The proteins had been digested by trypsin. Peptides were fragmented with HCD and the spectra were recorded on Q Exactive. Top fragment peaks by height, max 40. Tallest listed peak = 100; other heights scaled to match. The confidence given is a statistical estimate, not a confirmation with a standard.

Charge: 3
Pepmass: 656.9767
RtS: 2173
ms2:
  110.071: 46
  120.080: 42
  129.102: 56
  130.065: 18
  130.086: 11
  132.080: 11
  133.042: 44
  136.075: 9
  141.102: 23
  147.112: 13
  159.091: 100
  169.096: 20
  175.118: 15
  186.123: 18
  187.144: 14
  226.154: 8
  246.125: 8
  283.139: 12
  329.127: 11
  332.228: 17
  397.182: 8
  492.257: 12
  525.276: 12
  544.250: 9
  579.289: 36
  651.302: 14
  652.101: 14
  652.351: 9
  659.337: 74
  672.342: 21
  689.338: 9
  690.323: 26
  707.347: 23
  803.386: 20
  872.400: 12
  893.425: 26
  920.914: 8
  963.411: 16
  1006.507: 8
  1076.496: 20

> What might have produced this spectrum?
KPGQNFMC(cam)LWQSC(cam)K(cam)K
Probability correct: 0.90

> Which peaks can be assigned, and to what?
147.112 is y1 | 332.228 is y2 | 492.257 is y3 | 579.289 is y4 | 707.347 is y5 | 893.425 is y6 | 1006.507 is y7 | 920.914 is y14 2+ | 226.154 is b2 | 525.276 is b5 | 672.342 is b6 | 803.386 is b7 | 963.411 is b8 | 1076.496 is b9 | 129.102 is y1-H2O | 130.086 is y1-NH3 | 689.338 is y5-H2O | 690.323 is y5-NH3 | 651.302 is p-NH3 3+ | 283.139 is int PGQ | 397.182 is int PGQN | 544.250 is int PGQNF | 120.080 is imm. F | 133.042 is imm. C(cam) | 159.091 is imm. W

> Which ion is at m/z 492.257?
m/z 492.257 is y3: the last 3 residues (CKK), charge 1+.

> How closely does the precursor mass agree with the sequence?
Calc. m/z 656.9796, error -4.3 ppm.